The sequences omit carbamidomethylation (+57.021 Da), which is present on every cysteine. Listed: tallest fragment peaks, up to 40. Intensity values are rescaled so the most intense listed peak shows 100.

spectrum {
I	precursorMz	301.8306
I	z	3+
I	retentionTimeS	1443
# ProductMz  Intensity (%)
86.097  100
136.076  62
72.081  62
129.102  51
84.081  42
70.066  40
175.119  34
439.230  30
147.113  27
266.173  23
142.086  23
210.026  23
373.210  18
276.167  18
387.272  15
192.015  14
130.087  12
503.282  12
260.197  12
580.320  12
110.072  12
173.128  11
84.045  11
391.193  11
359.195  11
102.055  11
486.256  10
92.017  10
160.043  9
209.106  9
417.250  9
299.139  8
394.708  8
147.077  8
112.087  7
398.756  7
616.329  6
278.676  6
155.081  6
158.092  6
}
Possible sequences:
- SSLKDPEK 90%
PTMs: none
Precursor error: -1.0 ppm
Matched intensity: 40%
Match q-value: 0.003
Organism: Homo sapiens
Measured neutral mass: 902.470 Da
Fragment matches: 70.066 Imm-P | 84.045 Imm-E-H2O | 84.081 Imm-K-NH3 | 86.097 Imm-L/I | 102.055 Imm-E | 129.102 y1-H2O | 130.087 y1-NH3 | 147.077 a2 | 147.113 y1 | 373.210 y3 | 616.329 y5

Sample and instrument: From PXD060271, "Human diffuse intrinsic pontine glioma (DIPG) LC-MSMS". This one is from Homo sapiens. Sample conditions: material: cells; extract: anti-Flag immunoprecipitation. Protease: trypsin. The spectra come from Q Exactive HF, and fragmentation was by HCD.